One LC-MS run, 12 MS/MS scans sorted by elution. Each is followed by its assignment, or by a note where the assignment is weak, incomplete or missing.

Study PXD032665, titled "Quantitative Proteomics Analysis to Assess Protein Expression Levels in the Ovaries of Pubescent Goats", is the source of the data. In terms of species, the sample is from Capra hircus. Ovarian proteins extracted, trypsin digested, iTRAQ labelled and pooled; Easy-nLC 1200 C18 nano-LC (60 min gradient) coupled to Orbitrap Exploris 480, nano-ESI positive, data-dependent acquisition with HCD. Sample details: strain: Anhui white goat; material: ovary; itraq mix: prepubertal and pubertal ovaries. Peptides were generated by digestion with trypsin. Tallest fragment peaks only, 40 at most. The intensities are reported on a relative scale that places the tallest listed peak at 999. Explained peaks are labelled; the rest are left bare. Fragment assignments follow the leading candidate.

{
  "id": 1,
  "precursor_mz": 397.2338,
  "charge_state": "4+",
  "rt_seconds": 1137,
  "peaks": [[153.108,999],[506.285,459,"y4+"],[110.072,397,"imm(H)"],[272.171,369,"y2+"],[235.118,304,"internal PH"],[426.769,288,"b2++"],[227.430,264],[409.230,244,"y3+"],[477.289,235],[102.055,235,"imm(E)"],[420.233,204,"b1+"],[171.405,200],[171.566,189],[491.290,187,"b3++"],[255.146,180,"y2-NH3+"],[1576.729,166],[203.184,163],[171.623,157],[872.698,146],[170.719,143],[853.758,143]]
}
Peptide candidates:
- [+304.2054]-DK[+304.2054]EVPHPR [good]
Formula: C56[13C]14H116N20[15N]2O19
Monoisotopic mass: 1584.9197 Da

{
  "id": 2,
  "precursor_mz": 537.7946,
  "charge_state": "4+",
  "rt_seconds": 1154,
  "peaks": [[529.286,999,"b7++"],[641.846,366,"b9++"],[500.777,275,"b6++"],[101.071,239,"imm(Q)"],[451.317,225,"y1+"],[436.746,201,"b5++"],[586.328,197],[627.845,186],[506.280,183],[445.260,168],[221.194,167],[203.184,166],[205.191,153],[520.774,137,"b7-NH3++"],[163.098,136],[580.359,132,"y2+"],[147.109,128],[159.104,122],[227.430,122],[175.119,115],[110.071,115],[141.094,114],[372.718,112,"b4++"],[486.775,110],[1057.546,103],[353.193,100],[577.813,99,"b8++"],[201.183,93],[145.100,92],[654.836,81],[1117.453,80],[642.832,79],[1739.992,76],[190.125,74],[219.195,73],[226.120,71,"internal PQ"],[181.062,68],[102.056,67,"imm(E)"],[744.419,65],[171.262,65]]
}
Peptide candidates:
- [+304.2054]-GRPEQQGPQASQEK[+304.2054] [firm]
Formula: C76[13C]14H150N28[15N]2O30
Monoisotopic mass: 2147.1545 Da

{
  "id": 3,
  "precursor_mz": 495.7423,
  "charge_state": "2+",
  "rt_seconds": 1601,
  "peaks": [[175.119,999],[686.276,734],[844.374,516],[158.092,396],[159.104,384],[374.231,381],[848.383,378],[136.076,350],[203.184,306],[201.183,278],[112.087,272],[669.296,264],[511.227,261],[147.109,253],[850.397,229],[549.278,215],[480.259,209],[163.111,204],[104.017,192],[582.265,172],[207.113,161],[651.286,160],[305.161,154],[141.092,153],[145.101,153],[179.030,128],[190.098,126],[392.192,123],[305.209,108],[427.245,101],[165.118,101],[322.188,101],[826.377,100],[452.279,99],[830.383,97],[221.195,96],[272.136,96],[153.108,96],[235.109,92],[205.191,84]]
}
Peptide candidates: not identified

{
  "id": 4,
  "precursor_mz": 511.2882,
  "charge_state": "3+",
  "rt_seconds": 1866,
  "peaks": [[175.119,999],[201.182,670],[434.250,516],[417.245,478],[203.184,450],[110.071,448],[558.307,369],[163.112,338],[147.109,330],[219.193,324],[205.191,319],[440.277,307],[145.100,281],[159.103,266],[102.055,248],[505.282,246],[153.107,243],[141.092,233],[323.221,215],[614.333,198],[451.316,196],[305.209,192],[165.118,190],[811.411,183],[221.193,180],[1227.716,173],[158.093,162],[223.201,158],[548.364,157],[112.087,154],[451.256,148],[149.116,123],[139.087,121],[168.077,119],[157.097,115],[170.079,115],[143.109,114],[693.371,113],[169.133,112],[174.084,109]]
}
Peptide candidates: none found

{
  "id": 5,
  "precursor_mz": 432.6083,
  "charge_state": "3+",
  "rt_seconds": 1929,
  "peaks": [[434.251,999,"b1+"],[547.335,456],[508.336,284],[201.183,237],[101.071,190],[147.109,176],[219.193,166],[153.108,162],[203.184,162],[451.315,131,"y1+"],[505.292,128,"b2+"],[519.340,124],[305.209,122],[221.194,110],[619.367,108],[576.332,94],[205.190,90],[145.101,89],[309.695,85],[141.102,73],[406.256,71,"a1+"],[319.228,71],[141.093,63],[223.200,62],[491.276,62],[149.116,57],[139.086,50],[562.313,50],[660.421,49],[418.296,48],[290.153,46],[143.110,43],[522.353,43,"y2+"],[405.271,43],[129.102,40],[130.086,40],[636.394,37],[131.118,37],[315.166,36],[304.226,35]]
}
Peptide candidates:
- [+304.2054]-EAIGVAK[+304.2054] [tentative]

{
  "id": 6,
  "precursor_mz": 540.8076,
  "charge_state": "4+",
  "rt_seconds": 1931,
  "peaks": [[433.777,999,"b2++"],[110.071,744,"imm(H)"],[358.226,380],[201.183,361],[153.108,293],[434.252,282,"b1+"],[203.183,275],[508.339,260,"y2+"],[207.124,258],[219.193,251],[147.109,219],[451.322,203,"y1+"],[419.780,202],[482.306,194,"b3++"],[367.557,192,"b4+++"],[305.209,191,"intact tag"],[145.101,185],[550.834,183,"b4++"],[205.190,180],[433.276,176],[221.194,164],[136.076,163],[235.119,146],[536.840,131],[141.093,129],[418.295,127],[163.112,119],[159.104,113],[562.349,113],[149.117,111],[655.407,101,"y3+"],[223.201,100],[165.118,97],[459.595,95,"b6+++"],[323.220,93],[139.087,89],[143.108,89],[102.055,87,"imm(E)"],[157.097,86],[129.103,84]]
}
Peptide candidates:
- [+304.2054]-EK[+304.2054]PHFEEFGK[+304.2054] [good]
Formula: C79[13C]21H154N23[15N]3O26
Monoisotopic mass: 2159.2143 Da

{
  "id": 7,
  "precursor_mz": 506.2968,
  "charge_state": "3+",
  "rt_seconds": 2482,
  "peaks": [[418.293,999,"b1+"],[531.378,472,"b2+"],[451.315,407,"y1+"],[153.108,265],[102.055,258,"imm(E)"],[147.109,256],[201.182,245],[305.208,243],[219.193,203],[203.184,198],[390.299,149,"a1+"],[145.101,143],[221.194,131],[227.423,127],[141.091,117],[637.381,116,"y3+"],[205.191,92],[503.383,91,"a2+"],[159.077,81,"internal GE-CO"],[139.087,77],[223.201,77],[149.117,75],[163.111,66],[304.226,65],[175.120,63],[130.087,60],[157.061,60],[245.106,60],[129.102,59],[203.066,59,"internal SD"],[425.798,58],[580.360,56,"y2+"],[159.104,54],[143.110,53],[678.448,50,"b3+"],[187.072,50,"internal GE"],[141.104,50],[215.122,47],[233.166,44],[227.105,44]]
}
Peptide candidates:
- [+304.2054]-LLFSDGEK[+304.2054] [good]
Formula: C55[13C]14H113N15[15N]2O20
Monoisotopic mass: 1515.8758 Da

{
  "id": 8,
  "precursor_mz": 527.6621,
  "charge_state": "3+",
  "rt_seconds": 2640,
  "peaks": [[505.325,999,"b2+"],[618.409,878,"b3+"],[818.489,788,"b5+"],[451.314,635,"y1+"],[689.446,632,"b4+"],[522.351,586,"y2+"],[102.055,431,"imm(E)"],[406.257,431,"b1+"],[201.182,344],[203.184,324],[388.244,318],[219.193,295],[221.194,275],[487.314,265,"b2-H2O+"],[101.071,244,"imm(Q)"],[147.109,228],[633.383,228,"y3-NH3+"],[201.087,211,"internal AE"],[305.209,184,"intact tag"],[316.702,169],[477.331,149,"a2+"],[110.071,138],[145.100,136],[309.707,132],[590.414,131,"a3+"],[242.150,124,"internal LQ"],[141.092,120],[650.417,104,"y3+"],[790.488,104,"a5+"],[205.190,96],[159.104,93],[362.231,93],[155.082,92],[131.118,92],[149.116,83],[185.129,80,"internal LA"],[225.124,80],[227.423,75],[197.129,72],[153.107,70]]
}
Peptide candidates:
- [+304.2054]-TVLAELQAK[+304.2054] [firm]
Formula: C57[13C]14H125N17[15N]2O20
Monoisotopic mass: 1579.9759 Da

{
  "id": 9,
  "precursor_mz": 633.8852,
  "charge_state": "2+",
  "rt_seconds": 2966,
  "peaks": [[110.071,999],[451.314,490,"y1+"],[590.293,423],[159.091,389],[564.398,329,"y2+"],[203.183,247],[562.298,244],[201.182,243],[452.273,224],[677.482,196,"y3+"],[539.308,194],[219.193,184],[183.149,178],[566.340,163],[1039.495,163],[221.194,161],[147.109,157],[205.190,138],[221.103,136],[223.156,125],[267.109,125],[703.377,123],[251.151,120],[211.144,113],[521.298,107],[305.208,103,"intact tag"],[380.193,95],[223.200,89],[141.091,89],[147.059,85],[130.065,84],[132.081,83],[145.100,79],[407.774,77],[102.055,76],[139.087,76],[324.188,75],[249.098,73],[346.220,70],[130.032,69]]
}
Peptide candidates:
- [+42.0106]-M[+15.9949]SSILLLK[+304.2054] [tentative]

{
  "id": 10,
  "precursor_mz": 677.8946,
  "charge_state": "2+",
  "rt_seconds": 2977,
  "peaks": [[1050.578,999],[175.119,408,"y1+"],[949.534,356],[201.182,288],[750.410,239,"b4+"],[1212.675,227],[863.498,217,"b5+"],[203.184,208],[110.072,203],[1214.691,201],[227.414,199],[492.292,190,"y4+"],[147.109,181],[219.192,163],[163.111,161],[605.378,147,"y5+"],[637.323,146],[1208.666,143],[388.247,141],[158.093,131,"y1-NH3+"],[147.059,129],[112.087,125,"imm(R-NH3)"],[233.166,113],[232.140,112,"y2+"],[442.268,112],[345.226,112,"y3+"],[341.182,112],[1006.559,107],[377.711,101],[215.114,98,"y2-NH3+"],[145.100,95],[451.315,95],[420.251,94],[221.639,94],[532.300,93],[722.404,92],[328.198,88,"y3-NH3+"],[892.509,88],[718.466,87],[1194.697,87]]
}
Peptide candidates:
- [+304.2054]-MISNLFLGR [good]
Formula: C54[13C]7H103N16[15N]O15S
Monoisotopic mass: 1353.7745 Da

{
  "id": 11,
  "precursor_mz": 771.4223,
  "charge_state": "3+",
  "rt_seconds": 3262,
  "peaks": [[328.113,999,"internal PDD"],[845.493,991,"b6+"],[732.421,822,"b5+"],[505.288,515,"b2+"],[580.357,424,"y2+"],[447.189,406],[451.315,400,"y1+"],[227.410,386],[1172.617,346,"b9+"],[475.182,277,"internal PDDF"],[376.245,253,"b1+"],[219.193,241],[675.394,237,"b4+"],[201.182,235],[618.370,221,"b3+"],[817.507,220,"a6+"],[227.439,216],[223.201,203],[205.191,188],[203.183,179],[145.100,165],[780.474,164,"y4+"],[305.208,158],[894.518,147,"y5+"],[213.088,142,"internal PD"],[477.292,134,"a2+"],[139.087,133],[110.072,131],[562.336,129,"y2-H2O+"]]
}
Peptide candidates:
- [+304.2054]-AELGGLPDDFVNSLEK[+304.2054] [firm]
Formula: C89[13C]14H166N24[15N]2O33
Monoisotopic mass: 2311.2521 Da

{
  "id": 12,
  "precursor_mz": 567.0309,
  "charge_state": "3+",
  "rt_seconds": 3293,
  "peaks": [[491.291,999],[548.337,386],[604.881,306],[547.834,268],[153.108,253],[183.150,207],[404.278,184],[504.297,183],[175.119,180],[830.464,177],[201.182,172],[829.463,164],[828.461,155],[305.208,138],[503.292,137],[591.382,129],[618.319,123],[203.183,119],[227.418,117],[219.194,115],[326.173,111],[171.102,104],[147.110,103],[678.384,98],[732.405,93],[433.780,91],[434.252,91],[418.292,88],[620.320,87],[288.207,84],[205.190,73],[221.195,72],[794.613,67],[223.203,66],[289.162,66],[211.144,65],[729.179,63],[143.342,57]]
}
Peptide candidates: unassigned